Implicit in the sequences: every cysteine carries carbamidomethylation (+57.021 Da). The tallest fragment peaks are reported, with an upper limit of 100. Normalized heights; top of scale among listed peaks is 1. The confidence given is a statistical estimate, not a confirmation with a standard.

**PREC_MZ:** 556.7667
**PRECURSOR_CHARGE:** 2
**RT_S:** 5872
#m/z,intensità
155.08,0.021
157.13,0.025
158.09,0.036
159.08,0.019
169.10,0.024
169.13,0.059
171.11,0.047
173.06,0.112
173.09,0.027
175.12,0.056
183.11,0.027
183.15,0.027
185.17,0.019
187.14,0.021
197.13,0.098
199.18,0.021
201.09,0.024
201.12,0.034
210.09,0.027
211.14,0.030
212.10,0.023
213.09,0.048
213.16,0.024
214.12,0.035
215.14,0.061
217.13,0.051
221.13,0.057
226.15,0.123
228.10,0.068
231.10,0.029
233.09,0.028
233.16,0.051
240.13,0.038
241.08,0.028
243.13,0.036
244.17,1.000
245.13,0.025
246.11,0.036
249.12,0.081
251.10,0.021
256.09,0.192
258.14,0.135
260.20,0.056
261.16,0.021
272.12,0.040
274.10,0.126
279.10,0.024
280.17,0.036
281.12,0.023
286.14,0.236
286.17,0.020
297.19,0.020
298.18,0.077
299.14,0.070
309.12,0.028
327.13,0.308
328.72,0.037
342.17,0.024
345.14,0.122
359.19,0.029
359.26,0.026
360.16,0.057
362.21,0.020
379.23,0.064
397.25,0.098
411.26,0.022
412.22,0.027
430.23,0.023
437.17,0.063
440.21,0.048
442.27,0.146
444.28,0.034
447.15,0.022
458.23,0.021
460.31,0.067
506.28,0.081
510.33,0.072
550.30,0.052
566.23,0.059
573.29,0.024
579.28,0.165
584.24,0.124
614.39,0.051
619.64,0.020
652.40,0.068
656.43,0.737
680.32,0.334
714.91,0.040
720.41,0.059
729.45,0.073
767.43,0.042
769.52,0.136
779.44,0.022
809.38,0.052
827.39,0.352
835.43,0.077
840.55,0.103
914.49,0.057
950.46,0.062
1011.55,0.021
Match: DGLFTGYDPK
Posterior probability: 99%
Theoretical neutral mass: 1111.5186 Da
Precursor error: +0.2 ppm
Explained intensity: 34%
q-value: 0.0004
Protein match: Formate dehydrogenase alpha subunit (fdoG, O67146)
Position in protein: 323-332
Taxon: Aquifex aeolicus
Measured neutral mass: 1111.519 Da
Order not shown by the fragments: D1-G2, G6-Y7, P9-K10
Matched peaks: 244.17 = y2; 827.39 = y7; 680.32 = y6; 286.14 = b3; 579.28 = y5; 258.14 = a3; 226.15 = y2-H2O; 173.06 = b2; 437.17 = internal TGYD; 809.38 = y7-H2O; 359.19 = y3; 342.17 = y3-NH3; 362.21 = internal LFT
Probably co-isolated: DGTAIPVTVIK (2+, m/z 557.33): 260.20 = y2; 274.10 = b3; 345.14 = b4; 359.26 = y3; 458.23 = b5; 460.31 = y4; 656.43 = y6; 769.52 = y7; 840.55 = y8

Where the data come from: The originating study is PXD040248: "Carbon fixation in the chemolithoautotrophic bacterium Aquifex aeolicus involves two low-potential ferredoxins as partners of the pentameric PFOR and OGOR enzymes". Species sampled: Aquifex aeolicus. Experimental condition: strain: VF5; material: cells; medium: SME mineral medium with thiosulfate under H2/CO2; time: late exponential phase; extract: total protein extract (5% SDS), S-Trap digestion. The proteins had been digested by trypsin. Acquisition details: instrument Q Exactive, fragmentation HCD.